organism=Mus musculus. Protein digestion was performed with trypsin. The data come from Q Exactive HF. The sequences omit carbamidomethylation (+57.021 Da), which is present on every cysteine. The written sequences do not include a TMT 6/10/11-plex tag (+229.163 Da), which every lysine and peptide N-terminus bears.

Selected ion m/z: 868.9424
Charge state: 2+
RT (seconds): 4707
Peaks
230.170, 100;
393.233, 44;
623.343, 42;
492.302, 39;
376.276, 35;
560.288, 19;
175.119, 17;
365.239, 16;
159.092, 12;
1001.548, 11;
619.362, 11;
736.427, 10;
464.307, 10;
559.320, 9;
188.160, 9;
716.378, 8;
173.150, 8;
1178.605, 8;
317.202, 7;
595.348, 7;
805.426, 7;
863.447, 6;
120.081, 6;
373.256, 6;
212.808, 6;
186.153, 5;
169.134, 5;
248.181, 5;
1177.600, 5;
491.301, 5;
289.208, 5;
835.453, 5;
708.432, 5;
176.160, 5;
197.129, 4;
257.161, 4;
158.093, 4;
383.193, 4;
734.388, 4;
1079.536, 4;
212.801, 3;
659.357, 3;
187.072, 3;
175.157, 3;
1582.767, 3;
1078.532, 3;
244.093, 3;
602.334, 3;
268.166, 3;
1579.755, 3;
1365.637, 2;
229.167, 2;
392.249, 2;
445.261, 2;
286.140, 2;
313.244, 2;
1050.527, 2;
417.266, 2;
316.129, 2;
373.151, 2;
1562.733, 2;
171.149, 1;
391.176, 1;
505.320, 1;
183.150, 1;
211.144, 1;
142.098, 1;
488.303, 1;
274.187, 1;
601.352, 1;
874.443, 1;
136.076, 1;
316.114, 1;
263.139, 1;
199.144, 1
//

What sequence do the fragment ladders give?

The precursor, m/z 868.9424 with charge state 2+, has neutral mass 1735.870 Da.

y ladder as read from the C-terminus, with water plus a proton (19.018) as the base:
y1 175.119: +156.101 = R
y2 274.187: +99.068 = V
y3 373.256: +99.069 = V
y? 559.320: +186.064 = a gap consistent with W, or A + D, or E + G
y? 874.443: +315.123 = a gap consistent with E + W
y? 1078.532: +204.089 = a gap consistent with F + G
y? 1177.600: +99.068 = V
Interval from the last y ion to the full peptide (MH+): 559.28 = an unassigned stretch

With a proton (1.007) as the starting point, the b ladder from the N-terminus reads:
b1 317.202: +316.195 = S with the terminal +229.16
b2 445.261: +128.059 = Q
b3 560.288: +115.027 = D
b4 659.357: +99.069 = V
b5 716.378: +57.021 = G
b6 863.447: +147.069 = F

Result: SQDVGF[gap 315.123][gap 186.064]VVR, incomplete where a mass is shown.

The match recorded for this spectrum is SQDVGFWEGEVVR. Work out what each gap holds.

Gap 315.123 -> WE (315.122)
Gap 186.064 -> GE (186.064)
The whole peptide comes to 1735.873 Da, against 1735.870 measured.

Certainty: 99%
Matched peaks: 120.081 = F immonium | 158.093 = y1-NH3 | 159.092 = W immonium | 175.119 = y1 | 230.170 = tag ion | 257.161 = y2-NH3 | 274.187 = y2 | 286.140 = internal GEV | 289.208 = a1 | 316.114 = internal EGE | 317.202 = b1 | 373.151 = internal WEG | 373.256 = y3 | 391.176 = internal GFW | 417.266 = a2 | 445.261 = b2 | 559.320 = y5 | 560.288 = b3 | 659.357 = b4 | 716.378 = b5 | 835.453 = a6 | 863.447 = b6 | 874.443 = y7 | 1078.532 = y9 | 1079.536 = y9 isotope | 1177.600 = y10 | 1178.605 = y10 isotope